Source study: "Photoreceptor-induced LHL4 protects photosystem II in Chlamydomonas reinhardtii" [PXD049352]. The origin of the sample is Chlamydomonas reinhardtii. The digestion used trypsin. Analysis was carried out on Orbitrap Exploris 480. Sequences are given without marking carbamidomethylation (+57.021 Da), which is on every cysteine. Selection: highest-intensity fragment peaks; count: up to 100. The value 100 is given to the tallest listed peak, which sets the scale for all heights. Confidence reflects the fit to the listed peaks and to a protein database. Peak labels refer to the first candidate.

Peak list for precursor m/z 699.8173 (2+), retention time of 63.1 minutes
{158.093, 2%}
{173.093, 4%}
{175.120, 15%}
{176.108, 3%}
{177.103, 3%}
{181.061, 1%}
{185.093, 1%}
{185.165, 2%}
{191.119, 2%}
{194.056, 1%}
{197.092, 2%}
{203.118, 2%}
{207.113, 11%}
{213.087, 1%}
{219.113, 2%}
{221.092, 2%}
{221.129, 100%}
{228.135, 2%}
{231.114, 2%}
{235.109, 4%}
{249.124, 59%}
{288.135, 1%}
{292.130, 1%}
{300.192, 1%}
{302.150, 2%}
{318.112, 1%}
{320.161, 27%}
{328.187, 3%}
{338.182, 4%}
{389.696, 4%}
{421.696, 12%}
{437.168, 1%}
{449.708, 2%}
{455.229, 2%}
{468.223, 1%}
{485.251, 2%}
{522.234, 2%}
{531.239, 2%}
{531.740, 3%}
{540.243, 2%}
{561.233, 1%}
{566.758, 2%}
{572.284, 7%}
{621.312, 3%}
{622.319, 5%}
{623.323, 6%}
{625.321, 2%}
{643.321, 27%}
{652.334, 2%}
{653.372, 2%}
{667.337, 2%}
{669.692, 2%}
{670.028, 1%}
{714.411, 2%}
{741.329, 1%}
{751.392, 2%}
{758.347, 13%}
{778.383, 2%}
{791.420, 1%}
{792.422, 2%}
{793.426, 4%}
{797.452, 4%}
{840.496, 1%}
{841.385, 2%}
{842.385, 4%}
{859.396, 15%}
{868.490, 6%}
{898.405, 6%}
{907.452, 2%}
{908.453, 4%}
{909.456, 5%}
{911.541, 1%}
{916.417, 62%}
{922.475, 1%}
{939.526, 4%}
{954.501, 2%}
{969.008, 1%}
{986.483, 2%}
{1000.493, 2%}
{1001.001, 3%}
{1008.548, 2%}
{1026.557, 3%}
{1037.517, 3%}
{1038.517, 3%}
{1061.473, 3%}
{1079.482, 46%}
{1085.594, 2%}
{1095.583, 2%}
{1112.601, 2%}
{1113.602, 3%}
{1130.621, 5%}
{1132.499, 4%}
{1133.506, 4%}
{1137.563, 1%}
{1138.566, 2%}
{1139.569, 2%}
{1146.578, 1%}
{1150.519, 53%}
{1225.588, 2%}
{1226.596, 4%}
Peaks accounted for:
- y1-17, 158.09
- y1, 175.12
- int FA-28, 191.12
- int AY-28, 207.11
- int FA, 219.11
- int YG, 221.09
- a2, 221.13
- b2-18, 231.11
- int AY, 235.11
- b2, 249.12
- int AYG, 292.13
- b3-18, 302.15
- b3, 320.16
- y2, 338.18
- int YGTD, 437.17
- y8-18^2+, 449.71
- y3-17, 468.22
- y3, 485.25
- b5-18, 522.23
- y9-18^2+, 531.24
- y9-18^2+ isotope, 531.74
- b5, 540.24
- y10-18^2+, 566.76
- y4, 572.28
- y5, 643.32
- y6-17, 741.33
- y6, 758.35
- y7-18, 841.39
- y7, 859.40
- y8-18, 898.41
- y8, 916.42
- y9, 1079.48
- y10-18, 1132.50
- y10-18 isotope, 1133.51
- y10, 1150.52
Peptide: TFAYGTDASFYR (99%)
Modified residues: none
Calculated mass: 1397.6252 Da
Share of listed intensity explained: 74%
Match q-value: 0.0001